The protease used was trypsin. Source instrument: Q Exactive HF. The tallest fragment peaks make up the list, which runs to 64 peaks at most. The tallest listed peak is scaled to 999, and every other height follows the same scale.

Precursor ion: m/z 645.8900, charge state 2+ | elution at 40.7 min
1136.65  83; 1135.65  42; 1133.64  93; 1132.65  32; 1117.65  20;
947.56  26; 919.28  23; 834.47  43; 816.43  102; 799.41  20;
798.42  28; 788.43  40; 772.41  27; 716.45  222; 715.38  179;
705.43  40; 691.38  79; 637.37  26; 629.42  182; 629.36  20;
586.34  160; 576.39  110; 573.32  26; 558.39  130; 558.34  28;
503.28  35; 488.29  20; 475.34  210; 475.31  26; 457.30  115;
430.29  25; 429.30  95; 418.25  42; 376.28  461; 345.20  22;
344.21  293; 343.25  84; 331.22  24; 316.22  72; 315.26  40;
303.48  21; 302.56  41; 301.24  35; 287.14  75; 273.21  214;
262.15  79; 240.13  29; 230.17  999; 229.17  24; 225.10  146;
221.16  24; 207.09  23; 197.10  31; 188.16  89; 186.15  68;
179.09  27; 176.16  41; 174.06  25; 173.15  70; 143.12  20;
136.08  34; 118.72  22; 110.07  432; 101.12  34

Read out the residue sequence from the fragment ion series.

The precursor ion (m/z 645.8900, charge 2+) has a neutral mass of 1289.765 Da.

Here is the y series, read from the C-terminus and starting from water plus a proton (19.018):
y1 376.28: +357.26 = K(+229.16)
y2 475.34: +99.06 = V
y3 576.39: +101.05 = T
y4 705.43: +129.04 = perhaps E
y5 834.47: +129.04 = E
y6 947.56: +113.09 = L/I
The last y ion falls 343.21 short of MH+, which corresponds to N with the terminal +229.16

Reading the b ions from the N-terminus, with a proton (1.007) as the start:
b1 344.21: +343.20 = N with the terminal +229.16
b2 457.30: +113.09 = L/I
b3 586.34: +129.04 = E
b4 715.38: +129.04 = perhaps E
b5 816.43: +101.05 = T
MH+ - H2O - last b ion: 456.33 = possibly K(+229.16) + V

So far the sequence reads [+229.1629]-NLE<129.04>TVK[+229.1629], with masses in place of the unread parts. L stands for leucine or isoleucine, which have the same mass.

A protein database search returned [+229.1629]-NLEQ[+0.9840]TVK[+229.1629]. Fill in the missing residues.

129.04 = Q[+0.9840] (calculated 129.043)
Its calculated mass is 1289.760 Da, and the precursor gives 1289.765.

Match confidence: 0.99
What each peak is:
* 230.17 = tag ion
* 316.22 = a1
* 344.21 = b1
* 376.28 = y1
* 429.30 = a2
* 457.30 = b2
* 475.34 = y2
* 558.34 = a3
* 558.39 = y3-H2O
* 576.39 = y3
* 586.34 = b3
* 637.37 = p-NH3++
* 705.43 = y4
* 715.38 = b4
* 788.43 = a5
* 798.42 = b5-H2O
* 816.43 = b5
* 834.47 = y5
* 947.56 = y6